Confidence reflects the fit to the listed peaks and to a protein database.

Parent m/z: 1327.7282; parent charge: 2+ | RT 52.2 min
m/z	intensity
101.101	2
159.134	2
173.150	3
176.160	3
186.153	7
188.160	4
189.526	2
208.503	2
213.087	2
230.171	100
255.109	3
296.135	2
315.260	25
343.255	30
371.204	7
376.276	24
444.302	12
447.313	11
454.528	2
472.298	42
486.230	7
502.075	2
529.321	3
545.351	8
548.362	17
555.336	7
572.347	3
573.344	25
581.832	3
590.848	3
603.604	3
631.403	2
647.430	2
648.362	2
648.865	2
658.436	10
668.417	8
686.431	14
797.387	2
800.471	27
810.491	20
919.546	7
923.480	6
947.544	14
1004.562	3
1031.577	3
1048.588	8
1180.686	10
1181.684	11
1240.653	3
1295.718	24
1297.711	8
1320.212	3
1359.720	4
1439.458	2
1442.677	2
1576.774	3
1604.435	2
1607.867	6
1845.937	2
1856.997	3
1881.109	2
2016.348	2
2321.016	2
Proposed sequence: [TMT6plex]-IETLNFTPVDDRVDYVTAK[TMT6plex] (0.99)
Explained intensity: 81%
Bond coverage: 14 of 18
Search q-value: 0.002
Order not shown by the fragments: P8-D10, R12-D14
Fragment ions: 376.28 y1 | 447.31 y2 | 548.36 y3 | 647.43 y4 | 810.49 y5 | 1180.69 y8 | 1295.72 y9 | 648.36 y9 2+ | 343.26 b1 | 472.30 b2 | 573.34 b3 | 686.43 b4 | 800.47 b5 | 947.54 b6 | 1048.59 b7 | 555.34 b3-H2O | 668.42 b4-H2O | 315.26 a1 | 444.30 a2 | 545.35 a3 | 658.44 a4 | 919.55 a6 | 371.20 DRV internal | 486.23 VDDR internal | 230.17 intact tag | 648.87 y9 2+ isotope | 1181.68 y8 isotope

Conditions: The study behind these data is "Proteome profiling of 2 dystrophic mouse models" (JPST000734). The biological material was derived from Mus musculus. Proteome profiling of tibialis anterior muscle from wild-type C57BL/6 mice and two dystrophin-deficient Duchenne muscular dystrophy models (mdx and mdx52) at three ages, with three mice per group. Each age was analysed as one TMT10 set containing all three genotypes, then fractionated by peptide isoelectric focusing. Protease for the digest: trypsin. For these measurements the instrument was Q Exactive and fragmentation was done by HCD.